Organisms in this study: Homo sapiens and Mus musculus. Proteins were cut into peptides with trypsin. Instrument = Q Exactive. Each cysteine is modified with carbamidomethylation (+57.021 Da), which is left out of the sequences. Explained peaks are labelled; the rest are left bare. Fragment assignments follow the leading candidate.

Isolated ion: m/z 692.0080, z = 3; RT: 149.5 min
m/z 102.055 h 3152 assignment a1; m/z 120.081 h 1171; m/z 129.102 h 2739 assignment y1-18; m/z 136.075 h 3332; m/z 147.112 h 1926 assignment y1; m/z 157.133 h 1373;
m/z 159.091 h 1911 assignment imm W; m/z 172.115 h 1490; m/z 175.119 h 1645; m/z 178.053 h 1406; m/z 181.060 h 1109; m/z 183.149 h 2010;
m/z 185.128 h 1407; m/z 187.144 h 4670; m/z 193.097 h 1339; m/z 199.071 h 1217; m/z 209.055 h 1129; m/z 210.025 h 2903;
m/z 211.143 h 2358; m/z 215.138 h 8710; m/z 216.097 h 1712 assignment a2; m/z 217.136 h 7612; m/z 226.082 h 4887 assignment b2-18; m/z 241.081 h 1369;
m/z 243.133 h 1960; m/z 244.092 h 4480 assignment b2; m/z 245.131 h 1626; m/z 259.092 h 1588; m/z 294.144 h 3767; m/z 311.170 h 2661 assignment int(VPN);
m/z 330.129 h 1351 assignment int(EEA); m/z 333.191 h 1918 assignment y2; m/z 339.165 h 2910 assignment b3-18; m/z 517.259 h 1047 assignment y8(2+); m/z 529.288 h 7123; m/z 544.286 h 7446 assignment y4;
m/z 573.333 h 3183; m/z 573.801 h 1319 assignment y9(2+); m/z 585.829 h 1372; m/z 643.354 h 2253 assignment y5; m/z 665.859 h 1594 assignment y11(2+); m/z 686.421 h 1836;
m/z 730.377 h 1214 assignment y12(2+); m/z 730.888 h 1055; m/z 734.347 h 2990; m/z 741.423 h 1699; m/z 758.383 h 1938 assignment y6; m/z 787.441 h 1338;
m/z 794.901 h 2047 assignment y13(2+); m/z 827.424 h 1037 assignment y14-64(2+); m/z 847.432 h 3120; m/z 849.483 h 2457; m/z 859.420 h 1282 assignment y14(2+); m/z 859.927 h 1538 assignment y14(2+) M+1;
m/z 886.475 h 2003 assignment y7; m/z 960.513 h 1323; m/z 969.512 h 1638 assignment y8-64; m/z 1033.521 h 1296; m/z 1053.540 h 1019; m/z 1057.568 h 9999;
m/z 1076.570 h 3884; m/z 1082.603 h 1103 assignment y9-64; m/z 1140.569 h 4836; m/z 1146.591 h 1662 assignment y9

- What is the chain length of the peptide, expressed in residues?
  Peptide length = 17 residues.

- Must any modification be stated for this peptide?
  Yes, this peptide carries oxidation on M10.

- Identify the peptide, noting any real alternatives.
  ENLEEEAIIM[+15.9949]KDVPNWK 99%

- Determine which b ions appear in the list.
  b2.